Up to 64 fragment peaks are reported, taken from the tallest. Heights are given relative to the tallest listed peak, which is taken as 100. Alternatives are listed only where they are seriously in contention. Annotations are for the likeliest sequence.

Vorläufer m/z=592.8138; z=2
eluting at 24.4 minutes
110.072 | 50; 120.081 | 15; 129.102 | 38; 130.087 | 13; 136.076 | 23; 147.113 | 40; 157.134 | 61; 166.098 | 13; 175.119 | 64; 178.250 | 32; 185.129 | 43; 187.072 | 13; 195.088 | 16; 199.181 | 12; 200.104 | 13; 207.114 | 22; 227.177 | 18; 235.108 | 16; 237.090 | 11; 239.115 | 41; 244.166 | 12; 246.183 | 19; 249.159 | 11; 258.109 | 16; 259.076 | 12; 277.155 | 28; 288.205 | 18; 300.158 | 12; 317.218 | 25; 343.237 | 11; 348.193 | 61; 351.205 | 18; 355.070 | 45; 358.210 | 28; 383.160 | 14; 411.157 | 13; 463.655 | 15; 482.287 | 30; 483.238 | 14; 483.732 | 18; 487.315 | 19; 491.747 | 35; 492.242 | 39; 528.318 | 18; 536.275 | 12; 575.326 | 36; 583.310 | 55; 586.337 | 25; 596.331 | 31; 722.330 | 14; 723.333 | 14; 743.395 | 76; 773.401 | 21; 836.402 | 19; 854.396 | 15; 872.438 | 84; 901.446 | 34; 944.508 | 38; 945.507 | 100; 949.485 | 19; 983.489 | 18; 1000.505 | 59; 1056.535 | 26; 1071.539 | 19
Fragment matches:
H immonium: 110.072
F immonium: 120.081
a2: 157.134
y1: 175.119
b2: 185.129
y2: 288.205
y4: 482.287
y8-H2O^2: 491.747
y8-NH3^2: 492.242
y9^2: 536.275
y5: 596.331
y6: 743.395
y7: 872.438
y8-NH3: 983.489
y8: 1000.505
y9: 1071.539
Peptide call: LAQEFNGHLR (confidence 0.99)
Chemical formula: C52H81N17O15 | Theoretical neutral mass: 1183.6098 Da | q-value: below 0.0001

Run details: Origin (species): Moorella thermoacetica ATCC 39073. Sample details: strain: ATCC 39073. The protein sample was treated with trypsin for digestion. Spectra were acquired by HCD fragmentation; the instrument was Orbitrap Fusion Lumos.